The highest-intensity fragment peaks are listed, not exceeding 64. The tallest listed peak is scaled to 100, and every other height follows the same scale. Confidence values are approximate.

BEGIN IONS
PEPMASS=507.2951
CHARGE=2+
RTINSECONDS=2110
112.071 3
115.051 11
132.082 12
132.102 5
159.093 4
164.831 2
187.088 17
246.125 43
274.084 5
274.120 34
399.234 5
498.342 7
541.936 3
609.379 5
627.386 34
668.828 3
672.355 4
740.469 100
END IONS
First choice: SWLERPLL
Chance of being right: 0.99
Other candidates: none close
PTMs: none | Calculated mass: 1012.5706 Da | Matched intensity: 81% | Bond coverage: 5 of 7 | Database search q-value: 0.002 | Protein: DNA mismatch repair protein MutS (mutS, A0A1M6BMV7) | Position in protein: 307-314 | Specificity: one end was not made by the enzyme | Order taken from the database: S1-W2, P6-L7
Annotation:
mz,ion
132.102,y_1
159.093,immonium W
246.125,a_2
274.120,b_2
399.234,LER internal
498.342,y_4
609.379,y_5-H2O
627.386,y_5
672.355,b_5
740.469,y_6

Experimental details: Sampled organism(s): Desulfofundulus sp. TPOSR. Cleaved with trypsin. Note that the data were acquired on Orbitrap Exploris 480 with HCD fragmentation.